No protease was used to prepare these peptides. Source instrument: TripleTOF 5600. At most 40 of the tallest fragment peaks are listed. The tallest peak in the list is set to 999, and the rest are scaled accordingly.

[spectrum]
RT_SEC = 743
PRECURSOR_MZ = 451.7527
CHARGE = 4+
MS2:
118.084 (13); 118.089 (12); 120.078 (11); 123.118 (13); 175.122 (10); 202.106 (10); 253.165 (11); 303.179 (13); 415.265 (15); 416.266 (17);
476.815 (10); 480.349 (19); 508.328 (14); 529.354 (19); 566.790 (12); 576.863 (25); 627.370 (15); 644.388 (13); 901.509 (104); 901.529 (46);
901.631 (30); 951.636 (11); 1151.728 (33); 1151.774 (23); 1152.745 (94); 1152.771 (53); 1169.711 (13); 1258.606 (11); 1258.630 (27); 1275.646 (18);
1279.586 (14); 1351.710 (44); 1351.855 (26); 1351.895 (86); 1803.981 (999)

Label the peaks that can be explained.
120.078 imm(F); 175.122 y1; 253.165 b2-NH3; 303.179 y2; 416.266 y3; 508.328 b4-NH3; 529.354 y4; 566.790 y9 2+; 627.370 y5-NH3; 644.388 y5; 901.509 b7; 1258.606 b10-NH3; 1275.646 b10; 1803.981 prec

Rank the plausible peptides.
IRRVFNDCRDIIQR (confident, 99%)

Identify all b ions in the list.
b7 and b10.

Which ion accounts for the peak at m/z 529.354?
m/z 529.354 is labelled y4, which refers to the last 4 residues (IIQR), charge 1+.